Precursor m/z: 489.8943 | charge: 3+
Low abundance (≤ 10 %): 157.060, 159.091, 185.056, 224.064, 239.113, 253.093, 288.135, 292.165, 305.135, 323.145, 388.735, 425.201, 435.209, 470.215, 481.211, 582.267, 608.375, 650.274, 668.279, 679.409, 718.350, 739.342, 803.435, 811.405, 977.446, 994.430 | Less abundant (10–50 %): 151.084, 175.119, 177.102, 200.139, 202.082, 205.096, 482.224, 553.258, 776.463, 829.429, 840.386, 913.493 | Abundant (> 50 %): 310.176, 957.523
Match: FGTGQHTWAGN[+0.9840]YK
Confidence: confident
Elemental formula: C67H90N18O20 | Mass error: +2.2 ppm | Explained intensity: 40% | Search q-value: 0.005 | Residues the ladder does not order: F1-G2, T3-Q5, Y12-K13
Fragment assignments: 159.091 (imm W); 177.102 (a2); 205.096 (b2); 288.135 (b3-H2O); 292.165 (y2-H2O); 310.176 (y2); 323.145 (int GQH); 425.201 (y3); 482.224 (y4); 553.258 (y5); 739.342 (y6); 840.386 (y7); 977.446 (y8)

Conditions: Sample species: Nitrospira marina Nb-295. Recorded for this sample: strain: Nb-295; material: cells. Proteolytic enzyme: trypsin. MS used: Q Exactive.